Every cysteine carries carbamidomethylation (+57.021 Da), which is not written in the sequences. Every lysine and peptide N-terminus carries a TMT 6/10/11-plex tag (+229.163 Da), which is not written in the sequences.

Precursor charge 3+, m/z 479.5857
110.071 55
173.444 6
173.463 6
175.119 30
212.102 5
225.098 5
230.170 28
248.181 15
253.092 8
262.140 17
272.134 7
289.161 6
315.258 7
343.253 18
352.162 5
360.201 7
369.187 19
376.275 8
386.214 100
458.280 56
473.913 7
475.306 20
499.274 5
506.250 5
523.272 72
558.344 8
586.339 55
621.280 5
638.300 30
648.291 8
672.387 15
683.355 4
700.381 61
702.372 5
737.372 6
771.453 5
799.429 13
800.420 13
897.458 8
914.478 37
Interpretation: IDQNVDHPNR 99%
Calculated mass: 1435.7371 Da
Intensity explained: 85%
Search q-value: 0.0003
Precursor neutral mass: 1435.735 Da
What each peak is: 175.119: y1, 289.161: y2, 386.214: y3, 523.272: y4, 262.140: y4^2, 638.300: y5, 737.372: y6, 369.187: y6^2, 343.253: b1, 458.280: b2, 586.339: b3, 700.381: b4, 914.478: b6, 272.134: y2-17, 506.250: y4-17, 683.355: b4-17, 897.458: b6-17, 315.258: a1, 558.344: a3, 672.387: a4, 473.913: p-17^3, 212.102: int(PN), 225.098: int(DH-28), 253.092: int(DH), 352.162: int(VDH), 110.071: H immonium, 230.170: whole tag

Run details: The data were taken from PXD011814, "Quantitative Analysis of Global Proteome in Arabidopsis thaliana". Organism of origin: Arabidopsis thaliana. Sample details: material: seedling. Proteins were proteolysed with trypsin. Data were collected with HCD fragmentation on Q Exactive.